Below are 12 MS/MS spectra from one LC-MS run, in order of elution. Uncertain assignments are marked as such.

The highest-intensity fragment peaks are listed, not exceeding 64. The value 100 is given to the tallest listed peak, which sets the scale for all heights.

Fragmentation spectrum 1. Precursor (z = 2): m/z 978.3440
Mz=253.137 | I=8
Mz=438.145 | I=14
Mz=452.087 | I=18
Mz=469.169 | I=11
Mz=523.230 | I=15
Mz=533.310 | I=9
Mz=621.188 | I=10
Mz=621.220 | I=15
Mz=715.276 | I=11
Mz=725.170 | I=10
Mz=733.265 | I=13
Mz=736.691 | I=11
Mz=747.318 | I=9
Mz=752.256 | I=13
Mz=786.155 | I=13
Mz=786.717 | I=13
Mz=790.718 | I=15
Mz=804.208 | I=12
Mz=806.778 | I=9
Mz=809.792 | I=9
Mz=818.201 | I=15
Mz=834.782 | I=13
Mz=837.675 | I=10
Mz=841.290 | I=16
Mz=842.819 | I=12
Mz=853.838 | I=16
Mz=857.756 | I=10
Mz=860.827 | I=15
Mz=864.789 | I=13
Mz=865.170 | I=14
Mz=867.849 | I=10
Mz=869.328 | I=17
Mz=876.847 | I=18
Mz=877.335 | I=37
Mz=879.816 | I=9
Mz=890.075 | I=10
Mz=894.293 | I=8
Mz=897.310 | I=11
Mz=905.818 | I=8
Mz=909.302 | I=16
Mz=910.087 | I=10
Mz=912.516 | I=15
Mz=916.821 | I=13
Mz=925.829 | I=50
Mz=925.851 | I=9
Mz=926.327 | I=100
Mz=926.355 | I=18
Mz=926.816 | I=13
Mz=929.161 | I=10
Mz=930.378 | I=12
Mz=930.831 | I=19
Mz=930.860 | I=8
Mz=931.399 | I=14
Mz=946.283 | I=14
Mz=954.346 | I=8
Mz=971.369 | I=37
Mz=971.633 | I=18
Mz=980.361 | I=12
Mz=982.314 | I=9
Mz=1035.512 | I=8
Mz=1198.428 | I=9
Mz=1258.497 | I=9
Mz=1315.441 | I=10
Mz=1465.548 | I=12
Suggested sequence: GGC(cam)VSC(cam)GGS(ph)KGGC(cam)GSC(cam)GGSK, probability 45%; GGC(cam)VS(ph)C(cam)GGSKGGC(cam)GSC(cam)GGSK, probability 15%; something else, probability 40%
Localization is not certain.
Fragment ions, assuming the first: b(6)+ 621.220 | y(9)+ 869.328 | y(10)-NH3+ 909.302 | y(10)+ 926.355

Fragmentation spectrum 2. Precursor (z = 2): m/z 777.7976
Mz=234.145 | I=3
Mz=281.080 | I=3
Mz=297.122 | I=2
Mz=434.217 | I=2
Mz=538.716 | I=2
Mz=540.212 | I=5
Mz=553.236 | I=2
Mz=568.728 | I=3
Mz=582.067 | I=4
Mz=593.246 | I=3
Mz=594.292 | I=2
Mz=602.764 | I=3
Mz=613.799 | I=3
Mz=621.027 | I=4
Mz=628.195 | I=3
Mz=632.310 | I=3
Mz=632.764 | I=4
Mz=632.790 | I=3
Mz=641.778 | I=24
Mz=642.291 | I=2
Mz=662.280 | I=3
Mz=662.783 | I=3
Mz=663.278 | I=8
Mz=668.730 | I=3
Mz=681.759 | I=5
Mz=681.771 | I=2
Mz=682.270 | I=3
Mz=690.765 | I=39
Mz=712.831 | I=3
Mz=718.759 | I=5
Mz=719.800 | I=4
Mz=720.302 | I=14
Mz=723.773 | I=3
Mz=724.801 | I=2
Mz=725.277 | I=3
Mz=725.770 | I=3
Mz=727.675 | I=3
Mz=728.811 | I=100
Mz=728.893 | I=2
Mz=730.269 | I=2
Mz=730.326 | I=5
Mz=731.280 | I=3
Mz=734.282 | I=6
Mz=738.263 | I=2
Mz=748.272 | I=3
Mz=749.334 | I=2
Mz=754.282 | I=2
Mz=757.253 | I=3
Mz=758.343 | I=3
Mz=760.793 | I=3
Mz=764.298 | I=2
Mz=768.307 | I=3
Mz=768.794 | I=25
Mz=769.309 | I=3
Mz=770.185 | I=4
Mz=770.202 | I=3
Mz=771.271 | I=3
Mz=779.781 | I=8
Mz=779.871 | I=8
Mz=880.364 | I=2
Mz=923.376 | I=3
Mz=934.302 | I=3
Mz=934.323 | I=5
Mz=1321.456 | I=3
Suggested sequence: no peptide assigned

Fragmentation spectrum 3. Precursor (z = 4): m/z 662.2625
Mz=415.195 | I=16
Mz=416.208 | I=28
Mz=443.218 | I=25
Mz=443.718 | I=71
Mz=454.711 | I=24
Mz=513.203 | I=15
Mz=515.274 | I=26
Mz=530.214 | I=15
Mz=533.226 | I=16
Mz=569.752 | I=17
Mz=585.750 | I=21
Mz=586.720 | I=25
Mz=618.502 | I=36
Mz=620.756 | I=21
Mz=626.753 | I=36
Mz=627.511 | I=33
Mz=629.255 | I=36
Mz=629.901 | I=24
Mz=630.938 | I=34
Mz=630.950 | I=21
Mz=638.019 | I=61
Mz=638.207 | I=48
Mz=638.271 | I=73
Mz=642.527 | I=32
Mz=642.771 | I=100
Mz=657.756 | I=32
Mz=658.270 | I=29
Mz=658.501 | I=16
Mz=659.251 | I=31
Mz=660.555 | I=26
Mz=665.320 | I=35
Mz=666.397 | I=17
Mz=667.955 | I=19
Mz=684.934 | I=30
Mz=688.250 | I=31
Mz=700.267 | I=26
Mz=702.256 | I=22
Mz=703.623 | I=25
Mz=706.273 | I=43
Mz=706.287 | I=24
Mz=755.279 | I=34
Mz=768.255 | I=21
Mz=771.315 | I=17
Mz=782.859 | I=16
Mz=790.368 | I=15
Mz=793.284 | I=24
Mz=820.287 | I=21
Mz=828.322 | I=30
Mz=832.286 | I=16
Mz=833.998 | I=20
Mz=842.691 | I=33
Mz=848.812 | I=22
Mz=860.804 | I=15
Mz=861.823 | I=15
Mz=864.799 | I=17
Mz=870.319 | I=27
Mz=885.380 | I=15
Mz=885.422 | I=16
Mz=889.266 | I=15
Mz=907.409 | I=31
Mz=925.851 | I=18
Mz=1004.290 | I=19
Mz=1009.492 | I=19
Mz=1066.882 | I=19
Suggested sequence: unknown

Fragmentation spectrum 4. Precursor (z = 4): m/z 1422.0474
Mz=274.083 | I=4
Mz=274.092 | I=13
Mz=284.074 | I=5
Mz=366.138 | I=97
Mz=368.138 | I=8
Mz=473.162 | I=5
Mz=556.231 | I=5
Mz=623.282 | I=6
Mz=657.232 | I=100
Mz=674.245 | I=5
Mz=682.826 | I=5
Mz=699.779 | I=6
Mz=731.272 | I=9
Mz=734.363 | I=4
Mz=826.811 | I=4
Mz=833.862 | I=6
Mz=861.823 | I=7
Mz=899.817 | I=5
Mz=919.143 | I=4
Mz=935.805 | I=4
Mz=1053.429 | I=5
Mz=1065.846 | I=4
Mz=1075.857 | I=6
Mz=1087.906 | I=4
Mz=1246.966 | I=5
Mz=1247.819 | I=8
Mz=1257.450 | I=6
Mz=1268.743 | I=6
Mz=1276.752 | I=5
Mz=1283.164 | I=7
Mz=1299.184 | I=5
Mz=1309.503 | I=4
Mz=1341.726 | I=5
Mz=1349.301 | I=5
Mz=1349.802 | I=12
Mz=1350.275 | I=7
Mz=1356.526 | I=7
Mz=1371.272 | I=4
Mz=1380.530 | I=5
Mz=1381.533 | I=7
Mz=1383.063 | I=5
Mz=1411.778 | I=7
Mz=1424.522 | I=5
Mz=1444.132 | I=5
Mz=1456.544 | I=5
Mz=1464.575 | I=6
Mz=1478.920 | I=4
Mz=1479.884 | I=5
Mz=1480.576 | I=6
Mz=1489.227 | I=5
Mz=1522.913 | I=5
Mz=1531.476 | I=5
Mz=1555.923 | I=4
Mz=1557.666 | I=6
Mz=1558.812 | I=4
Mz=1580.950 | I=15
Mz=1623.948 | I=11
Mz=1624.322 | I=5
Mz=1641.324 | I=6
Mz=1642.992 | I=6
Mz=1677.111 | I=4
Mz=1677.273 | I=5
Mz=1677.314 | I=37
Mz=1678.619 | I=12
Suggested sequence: not identified

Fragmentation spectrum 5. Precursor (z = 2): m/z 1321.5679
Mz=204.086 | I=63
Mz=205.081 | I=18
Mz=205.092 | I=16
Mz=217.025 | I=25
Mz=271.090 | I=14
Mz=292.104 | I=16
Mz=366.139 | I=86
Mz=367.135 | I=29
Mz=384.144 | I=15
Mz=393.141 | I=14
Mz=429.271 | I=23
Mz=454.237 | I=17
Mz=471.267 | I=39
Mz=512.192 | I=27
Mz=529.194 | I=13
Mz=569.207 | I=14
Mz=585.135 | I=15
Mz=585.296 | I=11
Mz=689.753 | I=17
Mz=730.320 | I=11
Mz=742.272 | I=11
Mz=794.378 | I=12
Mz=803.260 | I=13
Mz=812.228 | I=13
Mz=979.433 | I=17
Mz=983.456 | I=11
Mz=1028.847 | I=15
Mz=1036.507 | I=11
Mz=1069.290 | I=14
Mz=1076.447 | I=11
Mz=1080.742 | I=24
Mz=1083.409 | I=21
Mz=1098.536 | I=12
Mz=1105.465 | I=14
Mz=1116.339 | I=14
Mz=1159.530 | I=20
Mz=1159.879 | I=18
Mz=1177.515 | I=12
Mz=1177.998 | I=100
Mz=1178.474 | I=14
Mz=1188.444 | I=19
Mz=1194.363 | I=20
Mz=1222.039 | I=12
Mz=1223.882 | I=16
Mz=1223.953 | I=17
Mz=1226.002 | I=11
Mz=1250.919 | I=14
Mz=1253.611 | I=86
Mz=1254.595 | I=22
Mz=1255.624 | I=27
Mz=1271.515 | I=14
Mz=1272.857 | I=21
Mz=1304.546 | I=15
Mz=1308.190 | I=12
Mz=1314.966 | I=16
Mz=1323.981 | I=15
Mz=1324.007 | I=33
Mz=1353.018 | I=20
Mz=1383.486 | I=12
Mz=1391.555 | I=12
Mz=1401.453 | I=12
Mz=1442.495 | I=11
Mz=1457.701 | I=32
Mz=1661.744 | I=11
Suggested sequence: no reliable match

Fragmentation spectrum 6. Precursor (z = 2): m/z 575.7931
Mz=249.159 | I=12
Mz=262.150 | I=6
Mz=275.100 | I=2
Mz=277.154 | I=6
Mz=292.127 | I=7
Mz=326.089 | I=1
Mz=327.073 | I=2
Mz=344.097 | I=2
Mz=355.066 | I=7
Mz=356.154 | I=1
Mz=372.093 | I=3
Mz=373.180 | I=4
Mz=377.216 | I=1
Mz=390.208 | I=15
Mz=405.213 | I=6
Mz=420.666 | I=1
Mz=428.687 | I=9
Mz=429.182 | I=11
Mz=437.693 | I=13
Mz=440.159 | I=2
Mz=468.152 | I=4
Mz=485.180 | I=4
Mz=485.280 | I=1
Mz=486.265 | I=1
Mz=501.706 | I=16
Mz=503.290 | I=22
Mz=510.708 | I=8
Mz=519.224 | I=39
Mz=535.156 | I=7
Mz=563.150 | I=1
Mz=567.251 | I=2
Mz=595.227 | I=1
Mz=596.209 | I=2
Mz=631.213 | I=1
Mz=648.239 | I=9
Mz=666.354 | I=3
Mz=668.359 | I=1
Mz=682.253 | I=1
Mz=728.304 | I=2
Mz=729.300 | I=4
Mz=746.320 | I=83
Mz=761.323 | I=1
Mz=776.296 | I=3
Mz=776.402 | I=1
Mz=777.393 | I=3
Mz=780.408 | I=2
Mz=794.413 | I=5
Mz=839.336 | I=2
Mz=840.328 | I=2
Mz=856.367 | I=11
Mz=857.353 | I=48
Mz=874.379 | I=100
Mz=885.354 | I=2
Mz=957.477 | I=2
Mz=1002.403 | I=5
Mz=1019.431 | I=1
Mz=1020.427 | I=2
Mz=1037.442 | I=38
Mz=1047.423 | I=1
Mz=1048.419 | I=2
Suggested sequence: not identified

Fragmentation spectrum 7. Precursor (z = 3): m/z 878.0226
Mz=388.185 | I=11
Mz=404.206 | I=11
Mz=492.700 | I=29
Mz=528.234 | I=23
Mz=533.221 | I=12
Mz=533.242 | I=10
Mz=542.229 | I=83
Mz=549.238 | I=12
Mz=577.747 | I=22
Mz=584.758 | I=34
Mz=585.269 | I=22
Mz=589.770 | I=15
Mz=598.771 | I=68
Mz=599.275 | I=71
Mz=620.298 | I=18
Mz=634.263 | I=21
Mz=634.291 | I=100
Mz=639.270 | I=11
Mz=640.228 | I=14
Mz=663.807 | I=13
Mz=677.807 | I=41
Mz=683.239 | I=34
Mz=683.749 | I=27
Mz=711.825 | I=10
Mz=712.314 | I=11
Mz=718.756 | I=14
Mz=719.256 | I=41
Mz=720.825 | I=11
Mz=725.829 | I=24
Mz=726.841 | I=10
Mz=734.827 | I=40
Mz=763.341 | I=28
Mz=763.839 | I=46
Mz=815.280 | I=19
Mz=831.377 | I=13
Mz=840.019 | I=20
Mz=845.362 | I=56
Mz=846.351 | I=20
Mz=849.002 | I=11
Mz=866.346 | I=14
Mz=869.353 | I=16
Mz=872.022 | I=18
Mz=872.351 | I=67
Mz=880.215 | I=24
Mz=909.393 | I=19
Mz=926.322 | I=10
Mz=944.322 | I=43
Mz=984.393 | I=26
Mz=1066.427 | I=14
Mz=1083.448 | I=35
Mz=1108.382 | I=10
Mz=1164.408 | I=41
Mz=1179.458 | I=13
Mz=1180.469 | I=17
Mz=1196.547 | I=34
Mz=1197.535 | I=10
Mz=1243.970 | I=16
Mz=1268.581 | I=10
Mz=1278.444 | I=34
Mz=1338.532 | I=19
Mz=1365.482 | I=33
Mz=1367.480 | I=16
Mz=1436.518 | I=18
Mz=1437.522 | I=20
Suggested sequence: unidentified

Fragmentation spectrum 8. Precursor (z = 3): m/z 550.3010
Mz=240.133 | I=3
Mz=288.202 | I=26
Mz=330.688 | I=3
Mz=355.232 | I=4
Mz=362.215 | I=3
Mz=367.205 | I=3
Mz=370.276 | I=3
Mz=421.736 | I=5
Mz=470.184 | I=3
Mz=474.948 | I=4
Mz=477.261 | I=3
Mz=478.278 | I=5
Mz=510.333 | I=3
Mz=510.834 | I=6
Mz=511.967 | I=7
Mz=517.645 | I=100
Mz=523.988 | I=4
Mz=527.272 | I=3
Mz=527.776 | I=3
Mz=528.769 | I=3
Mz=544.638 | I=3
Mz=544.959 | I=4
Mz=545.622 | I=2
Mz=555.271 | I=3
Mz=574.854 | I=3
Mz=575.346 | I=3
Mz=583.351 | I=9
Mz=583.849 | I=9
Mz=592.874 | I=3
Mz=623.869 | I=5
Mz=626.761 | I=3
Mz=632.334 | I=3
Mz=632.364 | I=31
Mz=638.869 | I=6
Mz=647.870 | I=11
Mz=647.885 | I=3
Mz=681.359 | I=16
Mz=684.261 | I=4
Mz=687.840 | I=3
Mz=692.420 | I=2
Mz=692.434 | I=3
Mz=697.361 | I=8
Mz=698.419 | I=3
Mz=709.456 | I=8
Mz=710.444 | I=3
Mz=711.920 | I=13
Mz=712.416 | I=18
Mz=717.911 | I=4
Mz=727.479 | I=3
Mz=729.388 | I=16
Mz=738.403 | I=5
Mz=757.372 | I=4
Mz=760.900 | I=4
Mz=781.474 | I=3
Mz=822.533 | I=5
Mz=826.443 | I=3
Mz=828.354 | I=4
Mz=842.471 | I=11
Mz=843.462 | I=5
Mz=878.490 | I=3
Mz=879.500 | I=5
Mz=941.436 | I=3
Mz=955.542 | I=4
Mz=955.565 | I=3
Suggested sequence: no reliable match

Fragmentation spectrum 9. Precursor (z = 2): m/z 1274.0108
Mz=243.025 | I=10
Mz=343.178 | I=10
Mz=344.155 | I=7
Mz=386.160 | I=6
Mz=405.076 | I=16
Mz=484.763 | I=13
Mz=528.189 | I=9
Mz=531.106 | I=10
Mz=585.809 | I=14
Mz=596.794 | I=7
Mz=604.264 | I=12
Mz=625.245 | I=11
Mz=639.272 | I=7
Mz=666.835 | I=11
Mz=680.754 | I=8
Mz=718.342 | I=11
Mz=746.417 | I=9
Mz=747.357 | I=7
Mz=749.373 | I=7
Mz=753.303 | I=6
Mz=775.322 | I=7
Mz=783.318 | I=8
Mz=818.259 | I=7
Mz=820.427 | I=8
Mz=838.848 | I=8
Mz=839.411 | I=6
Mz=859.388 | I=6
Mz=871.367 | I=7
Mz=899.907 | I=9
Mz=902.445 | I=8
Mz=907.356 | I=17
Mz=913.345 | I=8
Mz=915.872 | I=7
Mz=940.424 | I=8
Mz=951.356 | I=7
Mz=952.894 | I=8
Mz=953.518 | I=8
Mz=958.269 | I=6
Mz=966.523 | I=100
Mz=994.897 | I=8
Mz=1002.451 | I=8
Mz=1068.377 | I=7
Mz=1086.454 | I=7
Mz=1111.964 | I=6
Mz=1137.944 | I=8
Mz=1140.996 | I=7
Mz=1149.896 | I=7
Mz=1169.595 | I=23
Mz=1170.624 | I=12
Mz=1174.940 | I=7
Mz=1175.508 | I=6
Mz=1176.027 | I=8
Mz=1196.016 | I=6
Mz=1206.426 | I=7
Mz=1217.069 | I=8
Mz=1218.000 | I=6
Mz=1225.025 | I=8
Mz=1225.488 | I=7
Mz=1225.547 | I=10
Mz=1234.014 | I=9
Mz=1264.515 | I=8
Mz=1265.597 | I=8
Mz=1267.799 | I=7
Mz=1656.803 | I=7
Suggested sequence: unknown

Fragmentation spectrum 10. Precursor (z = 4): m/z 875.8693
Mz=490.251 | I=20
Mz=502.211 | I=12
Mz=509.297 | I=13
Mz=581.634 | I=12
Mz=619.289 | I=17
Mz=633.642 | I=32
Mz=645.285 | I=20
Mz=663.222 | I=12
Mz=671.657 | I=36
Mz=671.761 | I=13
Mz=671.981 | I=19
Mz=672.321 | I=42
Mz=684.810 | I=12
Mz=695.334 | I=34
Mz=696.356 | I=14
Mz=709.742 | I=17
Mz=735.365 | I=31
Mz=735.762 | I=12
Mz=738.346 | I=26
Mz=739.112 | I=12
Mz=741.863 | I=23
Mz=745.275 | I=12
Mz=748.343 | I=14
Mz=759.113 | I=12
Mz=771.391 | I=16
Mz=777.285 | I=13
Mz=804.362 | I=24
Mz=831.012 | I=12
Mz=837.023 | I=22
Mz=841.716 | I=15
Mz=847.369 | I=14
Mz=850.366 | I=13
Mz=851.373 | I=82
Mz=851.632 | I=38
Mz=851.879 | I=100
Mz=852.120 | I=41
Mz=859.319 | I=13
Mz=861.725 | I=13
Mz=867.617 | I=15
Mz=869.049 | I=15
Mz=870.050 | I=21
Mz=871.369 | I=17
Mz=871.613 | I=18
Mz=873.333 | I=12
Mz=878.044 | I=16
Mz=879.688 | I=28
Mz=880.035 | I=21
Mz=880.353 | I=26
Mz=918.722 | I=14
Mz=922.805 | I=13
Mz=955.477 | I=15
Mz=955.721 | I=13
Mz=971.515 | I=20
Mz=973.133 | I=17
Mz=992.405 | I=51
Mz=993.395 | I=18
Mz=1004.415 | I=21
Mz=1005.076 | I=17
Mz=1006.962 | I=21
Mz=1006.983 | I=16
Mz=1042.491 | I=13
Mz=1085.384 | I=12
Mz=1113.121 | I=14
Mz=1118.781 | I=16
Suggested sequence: no peptide assigned

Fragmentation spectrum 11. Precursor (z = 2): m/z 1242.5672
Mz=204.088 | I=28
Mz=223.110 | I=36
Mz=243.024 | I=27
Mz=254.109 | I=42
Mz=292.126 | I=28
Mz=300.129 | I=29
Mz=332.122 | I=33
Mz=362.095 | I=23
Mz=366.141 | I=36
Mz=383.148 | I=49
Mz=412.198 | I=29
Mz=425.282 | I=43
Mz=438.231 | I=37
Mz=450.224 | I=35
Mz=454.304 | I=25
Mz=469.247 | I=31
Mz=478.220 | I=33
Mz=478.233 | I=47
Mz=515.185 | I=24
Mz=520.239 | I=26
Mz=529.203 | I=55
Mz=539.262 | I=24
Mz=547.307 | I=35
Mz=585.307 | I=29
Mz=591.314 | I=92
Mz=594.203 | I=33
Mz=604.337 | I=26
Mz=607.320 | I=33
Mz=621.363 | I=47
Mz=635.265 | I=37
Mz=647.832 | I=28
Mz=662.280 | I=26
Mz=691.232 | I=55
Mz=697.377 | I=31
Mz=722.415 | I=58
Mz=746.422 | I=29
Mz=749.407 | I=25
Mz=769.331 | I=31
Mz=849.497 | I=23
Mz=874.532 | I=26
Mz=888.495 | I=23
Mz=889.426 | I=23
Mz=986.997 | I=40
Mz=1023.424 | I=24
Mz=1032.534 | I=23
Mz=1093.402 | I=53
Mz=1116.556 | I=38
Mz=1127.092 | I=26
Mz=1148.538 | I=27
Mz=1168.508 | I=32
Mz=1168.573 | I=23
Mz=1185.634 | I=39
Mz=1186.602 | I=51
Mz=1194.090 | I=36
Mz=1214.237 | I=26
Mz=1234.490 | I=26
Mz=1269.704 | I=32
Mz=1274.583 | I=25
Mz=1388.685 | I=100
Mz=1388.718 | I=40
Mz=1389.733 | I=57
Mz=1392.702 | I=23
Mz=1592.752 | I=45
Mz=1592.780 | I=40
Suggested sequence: unidentified

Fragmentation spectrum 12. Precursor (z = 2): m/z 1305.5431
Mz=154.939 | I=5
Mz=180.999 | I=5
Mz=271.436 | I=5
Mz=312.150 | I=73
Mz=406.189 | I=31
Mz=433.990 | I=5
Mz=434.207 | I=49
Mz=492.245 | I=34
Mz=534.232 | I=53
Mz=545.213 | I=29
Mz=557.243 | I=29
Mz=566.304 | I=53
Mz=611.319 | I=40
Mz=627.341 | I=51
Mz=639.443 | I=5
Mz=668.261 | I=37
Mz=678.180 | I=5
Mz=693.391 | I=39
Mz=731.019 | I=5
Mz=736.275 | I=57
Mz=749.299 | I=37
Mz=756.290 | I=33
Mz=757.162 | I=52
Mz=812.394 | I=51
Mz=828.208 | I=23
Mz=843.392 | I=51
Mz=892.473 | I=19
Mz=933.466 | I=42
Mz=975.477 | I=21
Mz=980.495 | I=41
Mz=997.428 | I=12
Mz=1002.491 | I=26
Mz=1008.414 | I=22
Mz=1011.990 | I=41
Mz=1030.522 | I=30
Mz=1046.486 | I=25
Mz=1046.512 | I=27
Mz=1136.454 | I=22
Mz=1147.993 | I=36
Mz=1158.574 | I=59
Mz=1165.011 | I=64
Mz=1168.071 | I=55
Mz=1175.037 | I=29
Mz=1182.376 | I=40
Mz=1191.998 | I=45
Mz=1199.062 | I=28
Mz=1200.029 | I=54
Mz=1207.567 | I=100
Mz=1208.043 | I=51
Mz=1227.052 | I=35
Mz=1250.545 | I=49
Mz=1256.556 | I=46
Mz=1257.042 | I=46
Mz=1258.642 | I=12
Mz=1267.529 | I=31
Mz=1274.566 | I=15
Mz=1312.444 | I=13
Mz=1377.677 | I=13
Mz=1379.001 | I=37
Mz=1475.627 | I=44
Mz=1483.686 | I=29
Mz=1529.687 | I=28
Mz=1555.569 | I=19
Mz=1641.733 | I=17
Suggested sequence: no peptide assigned

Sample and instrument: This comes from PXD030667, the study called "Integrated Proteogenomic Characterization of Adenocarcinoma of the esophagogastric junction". The biological source of the sample is Homo sapiens. Proteins were subjected to digestion with trypsin. Mass spectrometer: autoflex.